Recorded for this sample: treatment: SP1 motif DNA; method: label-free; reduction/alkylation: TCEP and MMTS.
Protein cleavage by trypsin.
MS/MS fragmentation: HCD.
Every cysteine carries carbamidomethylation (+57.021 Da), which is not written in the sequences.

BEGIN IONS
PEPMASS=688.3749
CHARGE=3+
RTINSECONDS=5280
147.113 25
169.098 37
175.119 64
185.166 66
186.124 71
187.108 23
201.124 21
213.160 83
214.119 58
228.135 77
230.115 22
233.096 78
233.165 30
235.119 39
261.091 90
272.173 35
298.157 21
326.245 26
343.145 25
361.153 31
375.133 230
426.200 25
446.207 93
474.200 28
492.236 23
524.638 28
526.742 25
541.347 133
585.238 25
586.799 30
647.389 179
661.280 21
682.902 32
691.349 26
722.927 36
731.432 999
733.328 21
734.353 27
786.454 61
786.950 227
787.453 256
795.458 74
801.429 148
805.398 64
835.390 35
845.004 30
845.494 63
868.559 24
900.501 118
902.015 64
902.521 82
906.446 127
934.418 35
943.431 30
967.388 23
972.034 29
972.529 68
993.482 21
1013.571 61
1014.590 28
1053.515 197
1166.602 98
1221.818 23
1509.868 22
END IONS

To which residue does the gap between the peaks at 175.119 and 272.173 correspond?
The gap amounts to 97.054; the matching residue is proline (P) at residue mass 97.053.

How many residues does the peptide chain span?
It contains 18 residues.

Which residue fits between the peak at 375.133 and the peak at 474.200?
Gap 99.067: valine (V), residue mass 99.068.

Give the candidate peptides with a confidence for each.
* MENVQPAPDNVLLTLRPR	0.99

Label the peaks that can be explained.
731.432: y13++; 787.453: y14-NH3++ 13C; 375.133: b3; 786.950: y14-NH3++; 647.389: y11++; 541.347: y4; 446.207: a4; 261.091: b2; 213.160: int(VL); 902.521: y16++ 13C; 233.096: a2; 228.135: int(VQ); 795.458: y14++; 186.124: int(NV-CO); 185.166: int(VL-CO); 902.015: y16++; 175.119: y1; 786.454: y14-H2O++; 214.119: int(NV); 169.098: int(PA); 722.927: y13-NH3++; 272.173: y2; 682.902: y12++; 845.004: y15++; 474.200: b4; 326.245: int(VLL); 426.200: int(PDNV); 585.238: b5-NH3; 868.559: y7